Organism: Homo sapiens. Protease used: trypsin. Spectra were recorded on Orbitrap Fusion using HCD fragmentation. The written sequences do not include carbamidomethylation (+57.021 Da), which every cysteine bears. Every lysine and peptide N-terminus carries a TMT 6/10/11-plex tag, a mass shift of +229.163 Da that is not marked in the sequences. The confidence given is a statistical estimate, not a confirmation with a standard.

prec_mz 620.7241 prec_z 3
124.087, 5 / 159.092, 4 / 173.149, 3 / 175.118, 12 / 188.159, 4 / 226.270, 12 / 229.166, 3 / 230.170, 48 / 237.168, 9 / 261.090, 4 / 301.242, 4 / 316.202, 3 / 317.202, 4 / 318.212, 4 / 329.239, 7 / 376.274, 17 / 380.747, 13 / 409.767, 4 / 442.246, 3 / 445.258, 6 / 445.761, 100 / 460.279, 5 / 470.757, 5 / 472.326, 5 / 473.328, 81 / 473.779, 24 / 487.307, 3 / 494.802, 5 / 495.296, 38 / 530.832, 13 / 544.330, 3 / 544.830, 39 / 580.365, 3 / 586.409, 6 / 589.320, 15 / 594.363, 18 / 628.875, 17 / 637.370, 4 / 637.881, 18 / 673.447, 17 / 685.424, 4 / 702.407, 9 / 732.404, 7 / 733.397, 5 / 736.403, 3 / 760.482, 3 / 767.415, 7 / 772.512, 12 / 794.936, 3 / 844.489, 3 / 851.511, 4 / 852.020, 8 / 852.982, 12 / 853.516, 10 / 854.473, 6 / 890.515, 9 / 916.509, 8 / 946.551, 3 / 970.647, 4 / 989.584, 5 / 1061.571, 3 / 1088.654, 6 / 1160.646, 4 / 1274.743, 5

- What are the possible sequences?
    MKGDVVVSLPK [very high]

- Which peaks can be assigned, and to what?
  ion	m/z
y1	376.274
y2	473.328
y2^2	237.168
y3	586.409
y4	673.447
y5	772.512
y7	970.647
b4	890.515
b4^2	445.761
b5	989.584
b5^2	495.296
b6	1088.654
b6^2	544.830
b7^2	594.363
b8	1274.743
b8^2	637.881
b8-H2O^2	628.875
whole tag	230.170

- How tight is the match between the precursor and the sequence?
  Error in ppm: -1.0 (calculated m/z 620.7247).

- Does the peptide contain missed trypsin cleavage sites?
  1: after K2.